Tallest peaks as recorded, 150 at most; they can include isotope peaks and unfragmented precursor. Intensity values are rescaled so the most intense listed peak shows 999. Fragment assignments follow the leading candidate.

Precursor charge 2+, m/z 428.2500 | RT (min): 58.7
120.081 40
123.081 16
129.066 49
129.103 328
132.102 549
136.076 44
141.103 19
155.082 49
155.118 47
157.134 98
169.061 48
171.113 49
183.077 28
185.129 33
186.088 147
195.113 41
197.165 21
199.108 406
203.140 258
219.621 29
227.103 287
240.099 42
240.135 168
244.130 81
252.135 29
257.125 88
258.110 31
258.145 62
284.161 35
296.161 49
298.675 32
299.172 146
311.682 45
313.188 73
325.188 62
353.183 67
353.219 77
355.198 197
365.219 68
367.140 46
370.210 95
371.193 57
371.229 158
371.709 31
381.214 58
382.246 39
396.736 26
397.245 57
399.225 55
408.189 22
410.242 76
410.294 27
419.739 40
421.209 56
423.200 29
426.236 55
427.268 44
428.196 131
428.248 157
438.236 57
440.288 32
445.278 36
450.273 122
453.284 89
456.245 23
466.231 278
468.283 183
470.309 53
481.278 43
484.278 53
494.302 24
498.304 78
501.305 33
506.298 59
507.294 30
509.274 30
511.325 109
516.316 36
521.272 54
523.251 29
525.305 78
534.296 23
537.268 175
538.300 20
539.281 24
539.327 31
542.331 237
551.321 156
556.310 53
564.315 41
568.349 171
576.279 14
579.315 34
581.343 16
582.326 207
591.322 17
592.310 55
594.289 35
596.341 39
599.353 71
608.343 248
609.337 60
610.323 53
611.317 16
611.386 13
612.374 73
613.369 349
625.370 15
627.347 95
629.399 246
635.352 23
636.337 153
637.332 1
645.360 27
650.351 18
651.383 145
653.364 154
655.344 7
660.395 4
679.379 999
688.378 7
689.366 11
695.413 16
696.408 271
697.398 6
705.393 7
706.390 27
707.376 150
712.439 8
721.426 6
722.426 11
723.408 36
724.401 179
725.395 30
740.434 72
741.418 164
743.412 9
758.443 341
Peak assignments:
| m/z | ion |
|---|---|
| 132.102 | y1 |
| 185.129 | y2-18 |
| 199.108 | a2 |
| 203.140 | y2 |
| 227.103 | b2 |
| 257.125 | int GQA |
| 299.172 | int LGQ |
| 313.188 | y3-18 |
| 353.219 | int EKL-18 |
| 355.198 | b3 |
| 370.210 | y4-18 |
| 371.193 | y4-17 |
| 371.229 | int EKL |
| 419.739 | parent-17^2 |
| 427.268 | int KLGQ |
| 428.248 | parent^2 |
| 440.288 | a4 |
| 450.273 | b4-18 |
| 468.283 | b4 |
| 484.278 | y5-17 |
| 501.305 | y5 |
| 507.294 | b5-18 |
| 525.305 | b5 |
| 612.374 | y6-17 |
| 625.370 | a6 |
| 629.399 | y6 |
| 635.352 | b6-18 |
| 636.337 | b6-17 |
| 653.364 | b6 |
| 696.408 | a7 |
| 706.390 | b7-18 |
| 707.376 | b7-17 |
| 724.401 | b7 |
| 740.434 | y7-18 |
| 741.418 | y7-17 |
| 758.443 | y7 |
Possible sequences:
#1 PEKLGQAL: 99%
Formula: C38H66N10O12 | Error: -0.8 ppm | Bond coverage: 7 of 7 | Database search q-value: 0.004 | Source protein: Vigilin (HDLBP, Q00341) | Residues: 347-354 | Taxon: Homo sapiens | Precursor neutral mass: 854.485 Da | Order not fixed by the main ion series: none

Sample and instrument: organism=Homo sapiens. Recorded for this sample: material: lung tumor tissue; clinical group: non-small cell lung carcinoma; extract: MHC class I immunoprecipitation (W6/32), eluted peptides. Measurement was carried out with no protease digestion. Which instrument? orbitrap.